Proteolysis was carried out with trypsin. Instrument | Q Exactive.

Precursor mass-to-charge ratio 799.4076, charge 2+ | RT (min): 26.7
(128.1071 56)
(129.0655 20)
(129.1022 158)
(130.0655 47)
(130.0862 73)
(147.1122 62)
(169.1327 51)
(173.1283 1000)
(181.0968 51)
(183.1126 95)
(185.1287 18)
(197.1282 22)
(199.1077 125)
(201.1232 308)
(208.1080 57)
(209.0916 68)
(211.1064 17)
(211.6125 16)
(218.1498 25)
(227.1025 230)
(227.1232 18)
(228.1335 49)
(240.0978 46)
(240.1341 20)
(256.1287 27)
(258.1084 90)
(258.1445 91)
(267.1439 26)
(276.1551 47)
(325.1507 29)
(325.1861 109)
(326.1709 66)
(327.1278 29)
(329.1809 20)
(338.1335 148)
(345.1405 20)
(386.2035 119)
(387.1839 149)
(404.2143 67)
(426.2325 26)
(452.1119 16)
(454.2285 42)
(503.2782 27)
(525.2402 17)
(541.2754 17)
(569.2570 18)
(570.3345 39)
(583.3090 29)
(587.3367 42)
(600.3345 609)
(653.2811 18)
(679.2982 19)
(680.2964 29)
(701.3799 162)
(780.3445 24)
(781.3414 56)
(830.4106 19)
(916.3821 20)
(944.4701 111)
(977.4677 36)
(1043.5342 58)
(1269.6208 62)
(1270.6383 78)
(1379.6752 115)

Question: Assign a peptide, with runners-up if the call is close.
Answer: TVQPEVNETPVQEK, 99%

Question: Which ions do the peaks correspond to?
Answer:
129.10: y1-18
130.09: y1-17
147.11: y1
169.13: internal-PV-28
173.13: a2
181.10: internal-TP-18
183.11: b2-18
197.13: internal-PV
199.11: internal-TP
201.12: b2
209.09: internal-PE-18
227.10: internal-PE
228.13: internal-VQ
240.10: internal-QE-18
258.11: internal-QE
258.14: y2-18
276.16: y2
325.19: internal-VQP
326.17: internal-PEV
327.13: internal-NET-18
329.18: b3
345.14: internal-NET
386.20: y3-18
387.18: y3-17
404.21: y3
426.23: b4
454.23: internal-VQPE
503.28: y4
569.26: internal-PEVNE
583.31: y5-17
600.33: y5
701.38: y6
830.41: y7
944.47: y8
1043.53: y9
1269.62: y11
1379.68: y12-18

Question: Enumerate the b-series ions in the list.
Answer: b2, b3 and b4.